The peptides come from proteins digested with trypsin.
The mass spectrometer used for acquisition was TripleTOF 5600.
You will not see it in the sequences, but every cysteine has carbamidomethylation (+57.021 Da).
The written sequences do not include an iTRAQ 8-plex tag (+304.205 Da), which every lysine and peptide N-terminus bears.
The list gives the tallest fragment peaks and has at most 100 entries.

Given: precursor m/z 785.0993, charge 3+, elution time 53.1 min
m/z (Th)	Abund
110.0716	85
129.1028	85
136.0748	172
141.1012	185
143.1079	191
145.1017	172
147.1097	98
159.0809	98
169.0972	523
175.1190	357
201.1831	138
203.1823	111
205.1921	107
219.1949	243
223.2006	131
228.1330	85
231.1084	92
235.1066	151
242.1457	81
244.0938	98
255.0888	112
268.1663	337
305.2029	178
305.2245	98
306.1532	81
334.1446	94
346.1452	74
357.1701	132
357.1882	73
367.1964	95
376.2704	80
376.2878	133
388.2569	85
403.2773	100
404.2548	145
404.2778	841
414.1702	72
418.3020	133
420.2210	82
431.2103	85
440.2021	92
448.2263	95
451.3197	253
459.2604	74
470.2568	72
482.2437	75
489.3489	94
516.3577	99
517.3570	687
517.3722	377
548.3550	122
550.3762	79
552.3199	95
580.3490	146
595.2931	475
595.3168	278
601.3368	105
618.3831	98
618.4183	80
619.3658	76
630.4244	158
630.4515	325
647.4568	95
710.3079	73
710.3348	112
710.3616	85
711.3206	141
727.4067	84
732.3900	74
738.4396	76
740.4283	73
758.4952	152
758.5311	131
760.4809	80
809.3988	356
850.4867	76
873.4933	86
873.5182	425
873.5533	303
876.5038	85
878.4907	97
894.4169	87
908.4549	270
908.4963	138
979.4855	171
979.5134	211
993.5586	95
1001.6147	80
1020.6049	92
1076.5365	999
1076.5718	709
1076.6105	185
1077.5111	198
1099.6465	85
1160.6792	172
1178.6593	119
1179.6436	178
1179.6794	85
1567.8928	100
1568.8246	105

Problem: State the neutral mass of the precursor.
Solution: The neutral mass is 2352.276 Da, from (m/z − 1.00728) × 3.

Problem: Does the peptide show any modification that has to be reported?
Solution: No, none to report.

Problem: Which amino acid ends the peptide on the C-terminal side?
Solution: The residue is arginine (R).

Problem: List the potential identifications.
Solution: VILQDFTGVPAVVDFAAMR 0.99

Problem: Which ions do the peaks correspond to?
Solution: y_1 (175.1190), VPA internal (268.1663), a_1 (376.2878), b_1 (404.2778), y_4-NH3 (431.2103), y_4 (448.2263), b_2 (517.3722), y_5 (595.2931), b_3 (630.4515), y_6 (710.3348), b_4 (758.4952), y_7 (809.3988), b_5 (873.5182), y_8 (908.4549), y_9 (979.5134), b_6 (1020.6049), y_10 (1076.5718), b_8-H2O (1160.6792), b_8 (1178.6593)

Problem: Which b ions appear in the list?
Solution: b1, b2, b3, b4, b5, b6 and b8.

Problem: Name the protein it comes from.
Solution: Iron-responsive element-binding protein 1 (ACO1, A0ABI7X6T6), residues 83 to 101.